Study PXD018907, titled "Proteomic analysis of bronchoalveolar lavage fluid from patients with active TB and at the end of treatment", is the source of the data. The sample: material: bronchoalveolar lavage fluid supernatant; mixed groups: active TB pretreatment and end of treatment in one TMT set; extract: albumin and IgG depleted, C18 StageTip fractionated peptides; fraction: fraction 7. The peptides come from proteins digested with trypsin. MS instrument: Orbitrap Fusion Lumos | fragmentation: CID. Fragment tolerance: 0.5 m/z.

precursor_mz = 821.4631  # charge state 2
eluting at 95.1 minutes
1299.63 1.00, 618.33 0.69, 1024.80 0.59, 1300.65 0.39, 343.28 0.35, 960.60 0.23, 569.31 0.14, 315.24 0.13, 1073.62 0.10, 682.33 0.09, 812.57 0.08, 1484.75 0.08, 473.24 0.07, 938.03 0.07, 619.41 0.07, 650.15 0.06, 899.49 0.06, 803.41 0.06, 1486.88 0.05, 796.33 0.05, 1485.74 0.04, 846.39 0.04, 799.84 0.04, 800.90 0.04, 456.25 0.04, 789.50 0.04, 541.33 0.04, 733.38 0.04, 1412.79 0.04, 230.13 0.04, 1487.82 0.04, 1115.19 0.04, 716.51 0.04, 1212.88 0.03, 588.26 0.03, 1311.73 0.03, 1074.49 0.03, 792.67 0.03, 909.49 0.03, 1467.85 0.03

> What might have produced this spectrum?
[TMT6plex]-LPEINLDGMVGVR, probability 0.99

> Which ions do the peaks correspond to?
315.24 (a1), 343.28 (b1), 541.33 (a3), 569.31 (b3), 618.33 (y6), 619.41 (y6 13C), 682.33 (b4), 733.38 (y7), 796.33 (b5), 812.57 (parent-H2O^2), 846.39 (y8), 909.49 (b6), 960.60 (y9), 1024.80 (b7), 1073.62 (y10), 1074.49 (y10 13C), 1299.63 (y12), 1300.65 (y12 13C), 1311.73 (b10), 1467.85 (b12)

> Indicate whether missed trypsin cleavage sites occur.
Count: 0.

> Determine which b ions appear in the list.
b1, b3, b4, b5, b6, b7, b10 and b12.